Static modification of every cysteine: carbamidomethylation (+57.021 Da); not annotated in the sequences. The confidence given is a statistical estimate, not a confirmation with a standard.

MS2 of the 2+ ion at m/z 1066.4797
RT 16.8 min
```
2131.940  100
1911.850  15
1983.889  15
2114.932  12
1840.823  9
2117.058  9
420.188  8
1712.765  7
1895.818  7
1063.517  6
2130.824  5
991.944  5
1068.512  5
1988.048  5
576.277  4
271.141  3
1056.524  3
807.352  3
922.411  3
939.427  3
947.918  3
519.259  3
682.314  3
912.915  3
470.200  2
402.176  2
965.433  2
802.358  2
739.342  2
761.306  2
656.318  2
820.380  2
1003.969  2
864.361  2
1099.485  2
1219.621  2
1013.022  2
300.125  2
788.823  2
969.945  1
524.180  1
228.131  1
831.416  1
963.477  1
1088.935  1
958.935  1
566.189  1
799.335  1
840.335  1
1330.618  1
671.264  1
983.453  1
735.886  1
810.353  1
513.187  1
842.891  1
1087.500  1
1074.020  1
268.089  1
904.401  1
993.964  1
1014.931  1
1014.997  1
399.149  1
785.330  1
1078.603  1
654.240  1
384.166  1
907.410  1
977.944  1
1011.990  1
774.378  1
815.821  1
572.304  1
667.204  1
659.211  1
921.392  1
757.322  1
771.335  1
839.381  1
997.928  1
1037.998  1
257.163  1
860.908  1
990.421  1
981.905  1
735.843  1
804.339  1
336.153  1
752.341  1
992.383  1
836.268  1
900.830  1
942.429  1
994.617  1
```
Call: ANNTSSNLYQHYYGVQAAM
Posterior probability: 0.99
PTMs: none; Bonds covered: 10 of 18; Protein's organism: Akkermansia muciniphila; Measured neutral mass: 2130.945 Da; Cleavage: one end was not made by the enzyme; Residues the ladder does not order: A1-N3, T4-L8, Q10-Y12
Fragment annotation: 420.188 y4, 519.259 y5, 576.277 y6, 739.342 y7, 300.125 b3, 802.358 b8, 965.433 b9, 807.352 b14(2+), 1712.765 b15, 1840.823 b16, 1911.850 b17, 991.944 b18(2+), 402.176 y4-H2O, 470.200 b5-H2O, 671.264 b7-H2O, 785.330 b8-NH3, 947.918 b17-NH3(2+), 983.453 b18-NH3(2+), 2131.940 prec, 271.141 QAA internal

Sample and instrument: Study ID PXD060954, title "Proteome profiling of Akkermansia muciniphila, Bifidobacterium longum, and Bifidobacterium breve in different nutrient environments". The sample originates from Akkermansia muciniphila ATCC BAA-835. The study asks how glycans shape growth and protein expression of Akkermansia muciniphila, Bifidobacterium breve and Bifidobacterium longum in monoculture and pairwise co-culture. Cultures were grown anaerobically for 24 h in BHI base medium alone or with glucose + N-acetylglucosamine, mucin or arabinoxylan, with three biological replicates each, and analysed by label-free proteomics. The sample: strain: ATCC BAA-835; treatment: monoculture; medium: BHI base medium; material: cell pellet; time: 24 h. The peptides result from digestion with trypsin. Analysis was carried out on timsTOF Pro.